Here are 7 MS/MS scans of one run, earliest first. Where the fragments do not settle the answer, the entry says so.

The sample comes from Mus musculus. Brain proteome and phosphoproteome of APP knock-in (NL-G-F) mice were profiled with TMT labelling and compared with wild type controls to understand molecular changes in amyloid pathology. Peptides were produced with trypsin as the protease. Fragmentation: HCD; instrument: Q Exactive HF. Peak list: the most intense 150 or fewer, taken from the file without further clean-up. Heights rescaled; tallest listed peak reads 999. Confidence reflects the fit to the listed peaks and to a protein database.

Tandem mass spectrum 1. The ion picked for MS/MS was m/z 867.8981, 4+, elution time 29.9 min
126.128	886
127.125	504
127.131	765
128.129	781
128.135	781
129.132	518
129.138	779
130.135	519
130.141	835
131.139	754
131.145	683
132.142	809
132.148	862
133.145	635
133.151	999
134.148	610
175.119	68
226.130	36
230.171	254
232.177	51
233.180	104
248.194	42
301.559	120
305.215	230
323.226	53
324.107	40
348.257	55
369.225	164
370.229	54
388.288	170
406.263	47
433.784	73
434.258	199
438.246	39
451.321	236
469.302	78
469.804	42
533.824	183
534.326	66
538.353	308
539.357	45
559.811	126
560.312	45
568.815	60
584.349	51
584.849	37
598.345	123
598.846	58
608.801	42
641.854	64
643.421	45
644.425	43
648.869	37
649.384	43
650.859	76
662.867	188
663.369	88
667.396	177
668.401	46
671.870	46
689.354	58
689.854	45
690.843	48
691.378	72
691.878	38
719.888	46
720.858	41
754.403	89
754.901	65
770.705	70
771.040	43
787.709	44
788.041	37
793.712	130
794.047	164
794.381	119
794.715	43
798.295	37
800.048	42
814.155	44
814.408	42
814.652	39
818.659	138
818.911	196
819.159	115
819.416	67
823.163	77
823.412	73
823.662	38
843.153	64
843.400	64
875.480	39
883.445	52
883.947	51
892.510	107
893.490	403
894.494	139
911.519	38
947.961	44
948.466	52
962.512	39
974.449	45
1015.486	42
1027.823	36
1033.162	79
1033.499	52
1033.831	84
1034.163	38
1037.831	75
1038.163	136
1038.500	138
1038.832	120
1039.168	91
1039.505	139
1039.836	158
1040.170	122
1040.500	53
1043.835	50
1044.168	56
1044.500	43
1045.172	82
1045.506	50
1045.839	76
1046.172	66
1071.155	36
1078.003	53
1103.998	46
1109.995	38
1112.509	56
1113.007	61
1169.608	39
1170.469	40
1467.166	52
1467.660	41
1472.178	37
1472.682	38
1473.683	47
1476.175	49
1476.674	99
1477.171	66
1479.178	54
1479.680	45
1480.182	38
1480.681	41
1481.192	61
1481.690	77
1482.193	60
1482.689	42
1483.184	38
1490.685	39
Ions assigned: y1 +K[TMTpro] = 451.321, y2 +S = 538.353, y3 +E = 667.396, y5 +PQ[Deamidated] = 893.490, y7^2+ +RS[Phospho] = 608.801, b1 +[TMTpro]-E = 434.258, b2^2+ +K[TMTpro] = 433.784, b3^2+ +A = 469.302, b4^2+ +E = 533.824, b5^2+ +E = 598.345, b6^2+ +E = 662.867, b7^2+ +G = 691.378, b8^2+ +G = 719.888, y3-H2O = 649.384, y5-H2O = 875.480, y5-H2O^2+ = 438.246, y6-H3PO4 = 962.512, y7-H3PO4^2+ = 559.811, b9-H2O^2+ = 754.403, b11-H2O^2+ = 883.445, b12-H2O^2+ = 947.961, a1 = 406.263, p-H3PO4^4+ = 843.153, internal RS[Phospho] = 324.107, whole tag = 305.215, reporter = 126.128, reporter = 127.125, reporter = 127.131, reporter = 128.129, reporter = 128.135, reporter = 129.132, reporter = 129.138, reporter = 130.135, reporter = 130.141, reporter = 131.139, reporter = 131.145, reporter = 132.142, reporter = 132.148, reporter = 133.145, reporter = 133.151, reporter = 134.148, b3^2+ iso1 = 469.804, b4^2+ iso1 = 534.326, y2 iso1 = 539.357, y7-H3PO4^2+ iso1 = 560.312, b5^2+ iso1 = 598.846, b6^2+ iso1 = 663.369, y3 iso1 = 668.401, b7^2+ iso1 = 691.878, b9-H2O^2+ iso1 = 754.901, p-H3PO4^4+ iso1 = 843.400, b11-H2O^2+ iso1 = 883.947, y5 iso1 = 894.494, b12-H2O^2+ iso1 = 948.466
Proposed peptide: [TMTpro]-EK[TMTpro]AEEEGGSEEEGS[Phospho]DRS[Phospho]PQ[Deamidated]ESK[TMTpro] picked at isotope +1, probability 0.90
Order not shown by the fragments: S9-D15, R16-S17, P18-Q19

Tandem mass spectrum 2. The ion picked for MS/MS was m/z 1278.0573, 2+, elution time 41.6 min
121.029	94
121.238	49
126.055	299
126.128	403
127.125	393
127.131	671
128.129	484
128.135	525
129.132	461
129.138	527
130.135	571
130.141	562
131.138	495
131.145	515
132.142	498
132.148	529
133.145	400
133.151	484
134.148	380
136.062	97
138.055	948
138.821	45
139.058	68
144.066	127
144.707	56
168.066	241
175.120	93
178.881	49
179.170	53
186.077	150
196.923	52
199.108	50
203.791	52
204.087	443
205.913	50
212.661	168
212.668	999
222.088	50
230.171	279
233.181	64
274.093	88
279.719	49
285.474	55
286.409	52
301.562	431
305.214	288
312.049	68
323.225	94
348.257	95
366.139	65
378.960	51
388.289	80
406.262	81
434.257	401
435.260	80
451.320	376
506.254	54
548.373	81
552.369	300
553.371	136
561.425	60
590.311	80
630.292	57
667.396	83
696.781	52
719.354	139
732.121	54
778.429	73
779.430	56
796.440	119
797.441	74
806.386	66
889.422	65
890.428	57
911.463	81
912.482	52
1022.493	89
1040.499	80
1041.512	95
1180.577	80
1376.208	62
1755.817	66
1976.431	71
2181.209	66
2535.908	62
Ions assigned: y1 +K[TMTpro] = 451.320, y2 +T = 552.369, y3 +D = 667.396, y4 +E = 796.440, y5 +D = 911.463, y6 +E = 1040.499, b1 +[TMTpro]-E = 434.257, y4-H2O = 778.429, y6-H2O = 1022.493, b3-H3PO4 = 590.311, b4-H3PO4 = 719.354, b5-H3PO4 = 806.386, a1 = 406.262, whole tag = 305.214, reporter = 126.128, reporter = 127.125, reporter = 127.131, reporter = 128.129, reporter = 128.135, reporter = 129.132, reporter = 129.138, reporter = 130.135, reporter = 130.141, reporter = 131.138, reporter = 131.145, reporter = 132.142, reporter = 132.148, reporter = 133.145, reporter = 133.151, reporter = 134.148, b1 iso1 = 435.260, y2 iso1 = 553.371, y4-H2O iso1 = 779.430, y4 iso1 = 797.441
Proposed peptide: [TMTpro]-ESS[Phospho]EST[Phospho]NTTIEDEDTK[TMTpro] picked at isotope +1, probability 0.15; alternatively [TMTpro]-ESSES[Phospho]T[Phospho]NTTIEDEDTK[TMTpro] picked at isotope +1, probability 0.15; alternatively [TMTpro]-ESSES[Phospho]TNT[Phospho]TIEDEDTK[TMTpro] picked at isotope +1, probability 0.10; alternatively [TMTpro]-ESS[Phospho]ESTNT[Phospho]TIEDEDTK[TMTpro] picked at isotope +1, probability 0.10
Positional isomers that this scan does not fully resolve.

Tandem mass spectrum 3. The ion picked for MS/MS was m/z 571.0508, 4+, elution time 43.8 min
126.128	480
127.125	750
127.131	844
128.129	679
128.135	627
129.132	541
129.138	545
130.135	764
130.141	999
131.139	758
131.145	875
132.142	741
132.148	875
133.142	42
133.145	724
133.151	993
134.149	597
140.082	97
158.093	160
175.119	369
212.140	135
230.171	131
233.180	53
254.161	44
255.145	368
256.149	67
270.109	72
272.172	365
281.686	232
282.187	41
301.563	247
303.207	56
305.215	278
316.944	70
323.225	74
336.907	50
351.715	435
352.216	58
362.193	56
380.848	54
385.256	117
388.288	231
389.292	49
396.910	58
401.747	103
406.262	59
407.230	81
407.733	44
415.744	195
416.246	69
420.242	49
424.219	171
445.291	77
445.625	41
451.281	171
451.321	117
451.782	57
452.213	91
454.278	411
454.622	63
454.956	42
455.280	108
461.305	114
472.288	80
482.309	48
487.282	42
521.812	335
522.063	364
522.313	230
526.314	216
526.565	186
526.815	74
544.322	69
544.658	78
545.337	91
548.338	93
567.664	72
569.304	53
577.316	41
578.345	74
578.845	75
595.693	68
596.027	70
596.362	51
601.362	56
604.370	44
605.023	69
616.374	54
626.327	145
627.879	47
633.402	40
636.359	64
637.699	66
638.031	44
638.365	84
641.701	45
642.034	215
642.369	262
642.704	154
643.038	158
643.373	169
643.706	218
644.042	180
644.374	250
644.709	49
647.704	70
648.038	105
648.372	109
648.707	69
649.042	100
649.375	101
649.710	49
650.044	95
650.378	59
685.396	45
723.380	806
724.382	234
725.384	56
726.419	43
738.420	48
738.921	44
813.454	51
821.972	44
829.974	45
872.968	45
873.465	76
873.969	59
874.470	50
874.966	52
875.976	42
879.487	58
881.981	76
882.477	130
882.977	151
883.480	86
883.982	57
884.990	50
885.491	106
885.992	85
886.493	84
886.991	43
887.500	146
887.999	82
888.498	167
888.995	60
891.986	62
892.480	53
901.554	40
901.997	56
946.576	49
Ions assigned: y1 +R = 175.119, y2 +P = 272.172, y3 +L = 385.256, b1 +[TMTpro]-T = 406.262, b2^2+ +R = 281.686, b3 +A = 633.402, b7^3+ = 487.282, y1-NH3 = 158.093, y2-H2O = 254.161, y2-NH3 = 255.145, y4-H3PO4 = 454.278, y5-H3PO4 = 569.304, y6-H3PO4 = 626.327, y7-H3PO4 = 723.380, y7-H3PO4^2+ = 362.193, y8-H3PO4^2+ = 578.345, y9-H3PO4^2+ = 627.879, b2-NH3 = 545.337, b3-NH3 = 616.374, b4-H3PO4^2+ = 351.715, b5-H3PO4^2+ = 415.744, internal PGD = 270.109, whole tag = 305.215, reporter = 126.128, reporter = 127.125, reporter = 127.131, reporter = 128.129, reporter = 128.135, reporter = 129.132, reporter = 129.138, reporter = 130.135, reporter = 130.141, reporter = 131.139, reporter = 131.145, reporter = 132.142, reporter = 132.148, reporter = 133.142, reporter = 133.145, reporter = 133.151, reporter = 134.149, y2-NH3 iso1 = 256.149, b2^2+ iso1 = 282.187, b4-H3PO4^2+ iso1 = 352.216, b5-H3PO4^2+ iso1 = 416.246, y4-H3PO4 iso1 = 455.280, y8-H3PO4^2+ iso1 = 578.845, y7-H3PO4 iso1 = 724.382, y7-H3PO4 iso2 = 725.384
Proposed peptide: [TMTpro]-TRAS[Phospho]QVK[TMTpro]PGDS[Phospho]LPR picked at isotope +1, probability 0.99
Order not shown by the fragments: S4-K7, P8-S11

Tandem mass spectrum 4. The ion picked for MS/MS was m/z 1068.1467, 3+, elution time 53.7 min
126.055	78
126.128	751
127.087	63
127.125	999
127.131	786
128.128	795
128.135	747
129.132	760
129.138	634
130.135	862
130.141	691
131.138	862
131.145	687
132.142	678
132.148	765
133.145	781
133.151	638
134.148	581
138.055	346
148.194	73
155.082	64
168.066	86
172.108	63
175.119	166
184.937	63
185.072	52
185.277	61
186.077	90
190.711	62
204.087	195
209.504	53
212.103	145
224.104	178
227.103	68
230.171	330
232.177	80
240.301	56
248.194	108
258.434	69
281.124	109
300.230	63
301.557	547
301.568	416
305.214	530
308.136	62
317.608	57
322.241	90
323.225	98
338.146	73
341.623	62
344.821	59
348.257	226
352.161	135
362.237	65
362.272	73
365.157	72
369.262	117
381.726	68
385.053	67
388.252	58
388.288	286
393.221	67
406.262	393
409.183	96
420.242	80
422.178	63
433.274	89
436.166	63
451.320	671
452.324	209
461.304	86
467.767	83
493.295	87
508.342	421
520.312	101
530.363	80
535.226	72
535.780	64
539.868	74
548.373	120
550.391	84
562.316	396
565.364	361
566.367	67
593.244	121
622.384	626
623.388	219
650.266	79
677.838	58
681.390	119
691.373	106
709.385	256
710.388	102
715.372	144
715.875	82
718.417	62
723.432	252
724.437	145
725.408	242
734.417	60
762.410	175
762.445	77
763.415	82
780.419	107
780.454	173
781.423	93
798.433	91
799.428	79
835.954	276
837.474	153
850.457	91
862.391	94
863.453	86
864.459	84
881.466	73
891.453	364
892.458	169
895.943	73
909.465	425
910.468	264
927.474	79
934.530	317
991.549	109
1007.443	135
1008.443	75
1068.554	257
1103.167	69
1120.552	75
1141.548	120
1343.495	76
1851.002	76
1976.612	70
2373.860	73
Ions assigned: y1 +K[TMTpro] = 451.320, y2 +G = 508.342, y3 +G = 565.364, y4 +G = 622.384, y5 +T = 723.432, y6 +G = 780.454, y7 +G = 837.474, y8 +P = 934.530, y8^2+ = 467.767, y9 +G = 991.549, b1 +[TMTpro]-T = 406.262, b2 +S = 493.295, b6 = 1007.443, y6-H2O = 762.445, y6-H2O^2+ = 381.726, y15-H3PO4^2+ = 715.372, b3-H3PO4 = 562.316, b4-H3PO4 = 709.385, b5-H3PO4 = 780.419, b6-H3PO4 = 909.465, b9-H3PO4 = 1120.552, internal PGG = 212.103, whole tag = 305.214, reporter = 126.128, reporter = 127.125, reporter = 127.131, reporter = 128.128, reporter = 128.135, reporter = 129.132, reporter = 129.138, reporter = 130.135, reporter = 130.141, reporter = 131.138, reporter = 131.145, reporter = 132.142, reporter = 132.148, reporter = 133.145, reporter = 133.151, reporter = 134.148, y1 iso1 = 452.324, y3 iso1 = 566.367, y4 iso1 = 623.388, b4-H3PO4 iso1 = 710.388, y15-H3PO4^2+ iso1 = 715.875, y5 iso1 = 724.437, b5-H3PO4 iso1 = 781.423, b6-H3PO4 iso1 = 910.468, b6 iso1 = 1008.443
Proposed peptide: [TMTpro]-TSS[Phospho]FAEPGGGGGGGGGGPGGSAS[Phospho]GPGGTGGGK[TMTpro] picked at isotope +1, probability 0.50; alternatively [TMTpro]-TSS[Phospho]FAEPGGGGGGGGGGPGGS[Phospho]ASGPGGTGGGK[TMTpro] picked at isotope +1, probability 0.45
Positional isomers that this scan does not fully resolve.

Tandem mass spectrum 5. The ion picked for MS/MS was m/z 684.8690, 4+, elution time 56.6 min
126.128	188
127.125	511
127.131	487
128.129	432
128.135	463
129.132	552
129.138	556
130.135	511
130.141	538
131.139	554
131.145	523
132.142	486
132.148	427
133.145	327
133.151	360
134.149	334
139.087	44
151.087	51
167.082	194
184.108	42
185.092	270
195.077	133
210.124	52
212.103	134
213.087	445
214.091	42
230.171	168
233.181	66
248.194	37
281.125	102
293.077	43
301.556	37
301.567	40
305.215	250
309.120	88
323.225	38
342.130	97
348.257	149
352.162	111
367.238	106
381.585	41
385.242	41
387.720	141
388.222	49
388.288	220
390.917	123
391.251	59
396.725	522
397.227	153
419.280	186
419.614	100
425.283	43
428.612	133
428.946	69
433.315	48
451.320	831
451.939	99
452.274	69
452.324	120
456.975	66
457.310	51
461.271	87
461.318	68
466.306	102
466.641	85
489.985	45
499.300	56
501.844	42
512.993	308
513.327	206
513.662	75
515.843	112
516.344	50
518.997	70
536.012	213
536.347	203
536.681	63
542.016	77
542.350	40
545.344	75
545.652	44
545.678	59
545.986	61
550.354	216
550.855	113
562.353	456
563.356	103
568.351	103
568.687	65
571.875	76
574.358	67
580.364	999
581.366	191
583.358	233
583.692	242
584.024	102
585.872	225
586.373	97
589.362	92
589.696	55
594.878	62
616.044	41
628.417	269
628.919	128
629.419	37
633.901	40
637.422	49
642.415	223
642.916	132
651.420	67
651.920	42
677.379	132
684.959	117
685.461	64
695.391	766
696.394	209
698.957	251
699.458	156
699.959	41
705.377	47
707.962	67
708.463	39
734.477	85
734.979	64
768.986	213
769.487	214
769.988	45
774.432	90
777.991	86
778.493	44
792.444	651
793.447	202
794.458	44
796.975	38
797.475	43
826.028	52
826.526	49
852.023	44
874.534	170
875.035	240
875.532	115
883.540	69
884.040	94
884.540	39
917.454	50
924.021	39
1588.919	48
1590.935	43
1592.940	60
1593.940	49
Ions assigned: y1 +K[TMTpro] = 451.320, y2 +E = 580.364, y3 +D = 695.391, y4 +P = 792.444, y4^2+ = 396.725, b1 +[TMTpro]-R = 461.318, b3^2+ +K[TMTpro]H = 515.843, b6^3+ +S[Phospho]AI = 461.271, y2-H2O = 562.353, y3-H2O = 677.379, y4-H2O = 774.432, y4-H2O^2+ = 387.720, b4-H3PO4^2+ = 550.354, b5-H3PO4^2+ = 585.872, b6-H3PO4^2+ = 642.415, b7-H3PO4^2+ = 698.957, b8-H3PO4^2+ = 734.477, internal PN-CO = 184.108, internal PD-CO = 185.092, internal PN = 212.103, internal PD = 213.087, internal PDE = 342.130, whole tag = 305.215, reporter = 126.128, reporter = 127.125, reporter = 127.131, reporter = 128.129, reporter = 128.135, reporter = 129.132, reporter = 129.138, reporter = 130.135, reporter = 130.141, reporter = 131.139, reporter = 131.145, reporter = 132.142, reporter = 132.148, reporter = 133.145, reporter = 133.151, reporter = 134.149, internal PD iso1 = 214.091, y4-H2O^2+ iso1 = 388.222, y4^2+ iso1 = 397.227, y1 iso1 = 452.324, b3^2+ iso1 = 516.344, b4-H3PO4^2+ iso1 = 550.855, y2-H2O iso1 = 563.356, y2 iso1 = 581.366, b5-H3PO4^2+ iso1 = 586.373, b6-H3PO4^2+ iso1 = 642.916, y3 iso1 = 696.394, b7-H3PO4^2+ iso1 = 699.458, b7-H3PO4^2+ iso2 = 699.959, b8-H3PO4^2+ iso1 = 734.979, y4 iso1 = 793.447
Proposed peptide: [TMTpro]-RK[TMTpro]HS[Phospho]AILAS[Phospho]PNPDEK[TMTpro] picked at isotope +1, probability 0.95
Order not shown by the fragments: K2-H3, S4-I6, L7-N11

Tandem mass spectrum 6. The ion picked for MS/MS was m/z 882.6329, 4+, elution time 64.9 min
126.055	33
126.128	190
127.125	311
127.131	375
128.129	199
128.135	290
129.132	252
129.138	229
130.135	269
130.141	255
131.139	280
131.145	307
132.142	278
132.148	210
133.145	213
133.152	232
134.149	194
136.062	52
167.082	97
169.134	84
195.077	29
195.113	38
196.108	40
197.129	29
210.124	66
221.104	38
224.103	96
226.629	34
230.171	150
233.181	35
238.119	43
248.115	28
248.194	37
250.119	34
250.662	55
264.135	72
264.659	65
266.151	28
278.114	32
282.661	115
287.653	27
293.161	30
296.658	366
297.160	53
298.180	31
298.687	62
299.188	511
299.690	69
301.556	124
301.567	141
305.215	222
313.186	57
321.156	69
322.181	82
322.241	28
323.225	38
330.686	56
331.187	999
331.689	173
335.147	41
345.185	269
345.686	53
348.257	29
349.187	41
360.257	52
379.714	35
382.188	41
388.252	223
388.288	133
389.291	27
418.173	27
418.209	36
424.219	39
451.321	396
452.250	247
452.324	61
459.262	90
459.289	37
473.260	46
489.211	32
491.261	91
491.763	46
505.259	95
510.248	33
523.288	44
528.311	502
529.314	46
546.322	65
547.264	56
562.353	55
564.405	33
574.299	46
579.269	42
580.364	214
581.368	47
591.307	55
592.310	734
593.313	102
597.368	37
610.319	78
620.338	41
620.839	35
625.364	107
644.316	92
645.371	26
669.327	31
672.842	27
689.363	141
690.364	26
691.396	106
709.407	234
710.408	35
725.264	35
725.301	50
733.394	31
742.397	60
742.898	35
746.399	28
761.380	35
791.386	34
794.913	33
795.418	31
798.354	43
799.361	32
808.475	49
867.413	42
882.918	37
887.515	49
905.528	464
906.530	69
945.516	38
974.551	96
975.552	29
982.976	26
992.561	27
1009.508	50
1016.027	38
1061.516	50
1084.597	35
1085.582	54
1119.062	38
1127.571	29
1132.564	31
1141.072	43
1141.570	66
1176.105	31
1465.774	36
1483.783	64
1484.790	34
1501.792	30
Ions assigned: y1 +K[TMTpro] = 451.321, y2 +E = 580.364, y3 +E = 709.407, y4 +V = 808.475, y5 +P = 905.528, y8^2+ +HQS[Phospho] = 669.327, y10^2+ +PF = 791.386, b1 +[TMTpro]-M[Oxidation] = 452.250, b2 +A = 523.288, y2-H2O = 562.353, y3-H2O = 691.396, y5-H2O = 887.515, y6-H3PO4 = 974.551, y8-H3PO4^2+ = 620.338, y10-H3PO4 = 1483.783, y10-H3PO4^2+ = 742.397, b2-CH4SO = 459.289, b3-H3PO4 = 592.310, b4-H3PO4 = 689.363, internal PFH = 382.188, internal PPSAA = 424.219, internal PFHQ = 510.248, whole tag = 305.215, reporter = 126.128, reporter = 127.125, reporter = 127.131, reporter = 128.129, reporter = 128.135, reporter = 129.132, reporter = 129.138, reporter = 130.135, reporter = 130.141, reporter = 131.139, reporter = 131.145, reporter = 132.142, reporter = 132.148, reporter = 133.145, reporter = 133.152, reporter = 134.149, y1 iso1 = 452.324, y2 iso1 = 581.368, b3-H3PO4 iso1 = 593.313, y8-H3PO4^2+ iso1 = 620.839, b4-H3PO4 iso1 = 690.364, y3 iso1 = 710.408, y10-H3PO4^2+ iso1 = 742.898, y5 iso1 = 906.530, y6-H3PO4 iso1 = 975.552, y10-H3PO4 iso1 = 1484.790
Proposed peptide: [TMTpro]-M[Oxidation]AS[Phospho]PPPS[Phospho]GPPSAAHT[Phospho]PFHQS[Phospho]PVEEK[TMTpro], probability 0.60; alternatively [TMTpro]-M[Oxidation]AS[Phospho]PPPSGPPS[Phospho]AAHT[Phospho]PFHQS[Phospho]PVEEK[TMTpro], probability 0.30; alternatively [TMTpro]-M[Oxidation]AS[Phospho]PPPS[Phospho]GPPS[Phospho]AAHTPFHQS[Phospho]PVEEK[TMTpro], probability 0.10
Positional isomers that this scan does not fully resolve.

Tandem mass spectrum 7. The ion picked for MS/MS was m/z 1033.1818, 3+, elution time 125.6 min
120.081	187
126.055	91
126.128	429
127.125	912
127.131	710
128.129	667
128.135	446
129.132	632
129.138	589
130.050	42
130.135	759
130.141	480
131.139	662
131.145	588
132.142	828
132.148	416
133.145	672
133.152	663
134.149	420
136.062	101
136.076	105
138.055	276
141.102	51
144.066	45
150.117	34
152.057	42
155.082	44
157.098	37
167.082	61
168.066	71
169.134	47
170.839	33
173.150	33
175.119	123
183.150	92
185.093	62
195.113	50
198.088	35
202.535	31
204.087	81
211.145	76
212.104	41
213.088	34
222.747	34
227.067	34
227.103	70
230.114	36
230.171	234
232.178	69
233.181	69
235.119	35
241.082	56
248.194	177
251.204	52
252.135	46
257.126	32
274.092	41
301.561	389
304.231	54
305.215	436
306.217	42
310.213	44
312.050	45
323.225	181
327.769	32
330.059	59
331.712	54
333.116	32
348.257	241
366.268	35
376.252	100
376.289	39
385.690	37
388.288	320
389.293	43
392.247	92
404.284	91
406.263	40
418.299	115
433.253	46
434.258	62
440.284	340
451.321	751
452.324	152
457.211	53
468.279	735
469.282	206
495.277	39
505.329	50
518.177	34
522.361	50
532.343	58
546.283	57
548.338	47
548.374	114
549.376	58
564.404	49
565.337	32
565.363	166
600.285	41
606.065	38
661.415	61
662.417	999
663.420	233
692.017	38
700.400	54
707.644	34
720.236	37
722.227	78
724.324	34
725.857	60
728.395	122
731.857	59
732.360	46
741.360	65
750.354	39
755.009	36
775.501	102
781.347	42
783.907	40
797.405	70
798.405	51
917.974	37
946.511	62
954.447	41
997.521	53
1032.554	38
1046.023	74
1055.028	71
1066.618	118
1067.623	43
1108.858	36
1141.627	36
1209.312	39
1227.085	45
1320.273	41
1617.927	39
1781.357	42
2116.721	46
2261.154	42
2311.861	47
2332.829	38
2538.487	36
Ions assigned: y1 +K[TMTpro] = 451.321, y2 +N = 565.363, y3 +P = 662.417, y3^2+ = 331.712, y4 +L = 775.501, y7 +GFS = 1066.618, b1 +[TMTpro]-Y = 468.279, b2 +P = 565.337, b3 +Y = 728.395, y2-NH3 = 548.338, a1 = 440.284, a3 = 700.400, Imm-F = 120.081, Imm-Y = 136.076, whole tag = 305.215, reporter = 126.128, reporter = 127.125, reporter = 127.131, reporter = 128.129, reporter = 128.135, reporter = 129.132, reporter = 129.138, reporter = 130.135, reporter = 130.141, reporter = 131.139, reporter = 131.145, reporter = 132.142, reporter = 132.148, reporter = 133.145, reporter = 133.152, reporter = 134.149, whole tag iso1 = 306.217, y1 iso1 = 452.324, b1 iso1 = 469.282, y3 iso1 = 663.420, y7 iso1 = 1067.623
Proposed peptide: [TMTpro]-YPYS[Phospho]S[Phospho]RSQENILQGFSLPNK[TMTpro] picked at isotope +1, probability 0.30; alternatively [TMTpro]-YPYS[Phospho]SRS[Phospho]QENILQGFSLPNK[TMTpro] picked at isotope +1, probability 0.25; alternatively [TMTpro]-YPYSS[Phospho]RS[Phospho]QENILQGFSLPNK[TMTpro] picked at isotope +1, probability 0.20
Positional isomers that this scan does not fully resolve.